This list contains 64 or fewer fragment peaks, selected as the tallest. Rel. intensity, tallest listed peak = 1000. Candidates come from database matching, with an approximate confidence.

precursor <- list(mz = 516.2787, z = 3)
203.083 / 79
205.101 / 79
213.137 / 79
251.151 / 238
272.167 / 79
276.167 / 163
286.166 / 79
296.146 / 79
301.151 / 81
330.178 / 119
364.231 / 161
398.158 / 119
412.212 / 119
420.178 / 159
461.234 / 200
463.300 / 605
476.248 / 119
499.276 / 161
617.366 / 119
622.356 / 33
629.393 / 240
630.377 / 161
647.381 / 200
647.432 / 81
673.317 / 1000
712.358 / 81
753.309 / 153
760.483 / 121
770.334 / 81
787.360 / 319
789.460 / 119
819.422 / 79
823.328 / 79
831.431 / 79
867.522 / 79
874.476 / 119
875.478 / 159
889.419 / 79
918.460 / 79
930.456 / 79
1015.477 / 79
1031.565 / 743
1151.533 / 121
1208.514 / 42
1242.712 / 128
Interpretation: IHLVPSLNPDGQEK
ID confidence: almost certain, 99%
PTMs: none
Monoisotopic mass: 1545.8151 Da
Error: -0.5 ppm
Share of listed intensity explained: 40%
Backbone bonds with an ion: 7 of 13
Annotated peaks:
203.083 / 79 n/a
205.101 / 79 n/a
213.137 / 79 n/a
251.151 / 238 b2
272.167 / 79 n/a
276.167 / 163 n/a
286.166 / 79 n/a
296.146 / 79 n/a
301.151 / 81 n/a
330.178 / 119 n/a
364.231 / 161 b3
398.158 / 119 n/a
412.212 / 119 n/a
420.178 / 159 n/a
461.234 / 200 y4
463.300 / 605 b4
476.248 / 119 n/a
499.276 / 161 n/a
617.366 / 119 n/a
622.356 / 33 n/a
629.393 / 240 n/a
630.377 / 161 n/a
647.381 / 200 b6
647.432 / 81 n/a
673.317 / 1000 y6
712.358 / 81 n/a
753.309 / 153 n/a
760.483 / 121 b7
770.334 / 81 y7-NH3
787.360 / 319 y7
789.460 / 119 n/a
819.422 / 79 n/a
823.328 / 79 n/a
831.431 / 79 n/a
867.522 / 79 n/a
874.476 / 119 n/a
875.478 / 159 n/a
889.419 / 79 n/a
918.460 / 79 n/a
930.456 / 79 n/a
1015.477 / 79 n/a
1031.565 / 743 n/a
1151.533 / 121 n/a
1208.514 / 42 n/a
1242.712 / 128 n/a

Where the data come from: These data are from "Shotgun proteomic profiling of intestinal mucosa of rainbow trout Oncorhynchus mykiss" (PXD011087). The sample comes from Oncorhynchus mykiss. Experimental condition: material: posterior intestinal mucosa; treatment: mock exposure (sterile tryptic soya broth); time: 3 days post exposure; extract: FASP tryptic digest. Digestion: trypsin. Note that the instrument was TripleTOF 5600.